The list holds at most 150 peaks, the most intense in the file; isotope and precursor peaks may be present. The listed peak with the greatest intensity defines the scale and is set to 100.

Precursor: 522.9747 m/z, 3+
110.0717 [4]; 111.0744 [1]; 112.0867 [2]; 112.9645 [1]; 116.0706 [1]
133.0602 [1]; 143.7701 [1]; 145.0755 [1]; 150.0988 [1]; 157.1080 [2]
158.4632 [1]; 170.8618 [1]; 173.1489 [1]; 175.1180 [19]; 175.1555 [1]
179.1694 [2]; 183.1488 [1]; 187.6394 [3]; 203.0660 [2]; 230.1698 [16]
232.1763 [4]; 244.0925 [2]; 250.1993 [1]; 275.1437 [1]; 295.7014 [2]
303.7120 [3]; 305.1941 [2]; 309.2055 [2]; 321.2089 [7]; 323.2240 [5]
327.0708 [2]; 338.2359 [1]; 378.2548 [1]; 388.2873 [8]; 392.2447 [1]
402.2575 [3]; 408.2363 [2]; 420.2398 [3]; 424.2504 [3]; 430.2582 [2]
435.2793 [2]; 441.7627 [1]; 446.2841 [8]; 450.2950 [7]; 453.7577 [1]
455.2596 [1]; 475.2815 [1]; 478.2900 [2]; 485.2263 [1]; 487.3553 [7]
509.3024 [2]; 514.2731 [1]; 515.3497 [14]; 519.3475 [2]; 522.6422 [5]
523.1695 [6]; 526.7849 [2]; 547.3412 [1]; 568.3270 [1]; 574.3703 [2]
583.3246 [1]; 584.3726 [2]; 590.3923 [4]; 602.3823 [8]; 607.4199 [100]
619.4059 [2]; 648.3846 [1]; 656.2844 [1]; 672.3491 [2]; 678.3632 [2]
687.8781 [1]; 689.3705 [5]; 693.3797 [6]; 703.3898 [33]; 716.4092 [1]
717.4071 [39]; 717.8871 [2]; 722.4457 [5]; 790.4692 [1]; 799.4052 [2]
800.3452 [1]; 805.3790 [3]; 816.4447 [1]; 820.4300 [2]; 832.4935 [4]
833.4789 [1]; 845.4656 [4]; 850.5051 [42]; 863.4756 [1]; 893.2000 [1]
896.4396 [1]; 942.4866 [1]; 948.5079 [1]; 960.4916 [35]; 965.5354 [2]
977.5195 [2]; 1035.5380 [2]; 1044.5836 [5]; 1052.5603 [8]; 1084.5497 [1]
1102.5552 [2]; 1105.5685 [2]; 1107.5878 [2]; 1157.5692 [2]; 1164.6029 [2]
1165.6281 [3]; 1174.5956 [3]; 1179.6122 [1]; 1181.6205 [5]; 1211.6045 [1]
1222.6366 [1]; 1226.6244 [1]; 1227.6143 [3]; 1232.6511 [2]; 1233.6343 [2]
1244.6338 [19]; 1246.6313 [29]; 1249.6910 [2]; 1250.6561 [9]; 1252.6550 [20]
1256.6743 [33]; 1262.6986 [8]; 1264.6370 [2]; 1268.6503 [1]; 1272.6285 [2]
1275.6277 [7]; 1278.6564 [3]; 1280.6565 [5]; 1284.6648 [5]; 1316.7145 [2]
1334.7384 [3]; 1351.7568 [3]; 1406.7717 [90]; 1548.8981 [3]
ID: [+304.2071]-PLSDQDK[+304.2071]R
Chance of being right: 0.99
Lower-ranked matches: n/a
Calculated mass: 1565.9023 Da
Mass error: +0.0 ppm
Explained intensity: 39%
Backbone bonds with an ion: 7 of 7
Protein match: Glycogen phosphorylase, muscle form (Pygm, Q9WUB3)
Residues: 4-11
Observed mass: 1565.902 Da
Order not shown by the fragments: none
Fragment matches:
y1 175.1180
y2 607.4199
y3 722.4457
y4 850.5051
y5 965.5354
y6 1052.5603
y6^2 526.7849
y7^2 583.3246
b2 515.3497
b3 602.3823
b4 717.4071
b5 845.4656
b6 960.4916
y1-H2O 157.1080
y2-NH3 590.3923
y2-NH3^2 295.7014
y4-H2O 832.4935
y4-NH3 833.4789
y5-NH3 948.5079
y6-NH3 1035.5380
b3-H2O 584.3726
b6-H2O 942.4866
a2 487.3553
internal-SD 203.0660
internal-DQ 244.0925
immonium R-NH3 112.0867

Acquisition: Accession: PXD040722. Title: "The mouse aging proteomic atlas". The sample material stems from Mus musculus. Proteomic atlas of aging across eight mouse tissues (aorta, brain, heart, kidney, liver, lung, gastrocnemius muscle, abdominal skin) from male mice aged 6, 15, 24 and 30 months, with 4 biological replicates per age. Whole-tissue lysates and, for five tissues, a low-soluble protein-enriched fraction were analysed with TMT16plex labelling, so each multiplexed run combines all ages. Recorded for this sample: strain: C57BL/6J; genotype: wild type; mixed in run: ages 6, 15, 24 and 30 months. Enzymatic digestion was performed using trypsin. Acquisition was done on Orbitrap Fusion Lumos.